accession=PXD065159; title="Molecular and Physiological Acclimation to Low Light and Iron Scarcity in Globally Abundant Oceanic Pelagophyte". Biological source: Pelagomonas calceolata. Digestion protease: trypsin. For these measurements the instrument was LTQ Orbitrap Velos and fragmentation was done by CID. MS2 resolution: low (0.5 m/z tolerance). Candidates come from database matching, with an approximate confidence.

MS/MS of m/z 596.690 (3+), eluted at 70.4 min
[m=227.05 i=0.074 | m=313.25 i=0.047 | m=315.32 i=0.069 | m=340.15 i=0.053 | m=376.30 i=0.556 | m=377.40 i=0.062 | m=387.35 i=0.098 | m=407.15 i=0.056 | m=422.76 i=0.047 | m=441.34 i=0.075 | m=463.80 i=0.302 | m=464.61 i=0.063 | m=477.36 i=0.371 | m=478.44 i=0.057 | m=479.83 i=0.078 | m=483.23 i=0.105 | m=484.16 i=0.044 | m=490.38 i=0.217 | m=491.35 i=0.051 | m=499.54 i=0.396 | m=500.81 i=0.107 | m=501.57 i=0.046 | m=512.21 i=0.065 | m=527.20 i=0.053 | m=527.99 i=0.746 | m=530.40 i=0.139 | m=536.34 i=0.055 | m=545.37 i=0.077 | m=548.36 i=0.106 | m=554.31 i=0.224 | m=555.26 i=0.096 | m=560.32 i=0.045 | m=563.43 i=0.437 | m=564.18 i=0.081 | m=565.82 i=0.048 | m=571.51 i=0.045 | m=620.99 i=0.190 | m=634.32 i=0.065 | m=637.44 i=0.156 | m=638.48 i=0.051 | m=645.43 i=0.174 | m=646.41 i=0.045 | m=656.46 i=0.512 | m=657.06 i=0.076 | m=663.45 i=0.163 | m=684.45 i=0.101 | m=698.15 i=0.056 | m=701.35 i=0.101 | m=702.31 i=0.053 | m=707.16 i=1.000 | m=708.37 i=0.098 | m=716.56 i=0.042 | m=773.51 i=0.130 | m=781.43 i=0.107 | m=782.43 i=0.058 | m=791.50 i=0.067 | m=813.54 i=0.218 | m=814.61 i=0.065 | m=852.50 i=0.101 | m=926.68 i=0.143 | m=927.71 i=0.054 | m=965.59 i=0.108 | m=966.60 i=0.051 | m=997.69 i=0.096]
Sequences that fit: {"(+229.16)-DLLIEIAGADATK(+229.16)": "secure"}
Mods: a TMT 6/10/11-plex tag on the N-terminus and a TMT 6/10/11-plex tag on K13 | Share of listed intensity explained: 69% | Bonds covered: 10 of 12 | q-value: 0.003 | Order taken from the database: D1-L3
Explained peaks: 707.16 (b12^2+), 527.99 (b8^2+), 376.30 (y1), 656.46 (b11^2+), 563.43 (b9^2+), 499.54 (b7^2+), 477.36 (y2), 463.80 (b6^2+), 813.54 (b5), 490.38 (b7-H2O^2+), 620.99 (b10^2+), 645.43 (y4-H2O), 663.45 (y4), 926.68 (b6), 530.40 (y3-H2O), 773.51 (y6-H2O), 548.36 (y3), 684.45 (b4), 387.35 (y6-H2O^2+), 997.69 (b7), 791.50 (y6), 814.61 (b5 isotope), 377.40 (y1 isotope), 478.44 (y2 isotope), 927.71 (b6 isotope), 571.51 (b3)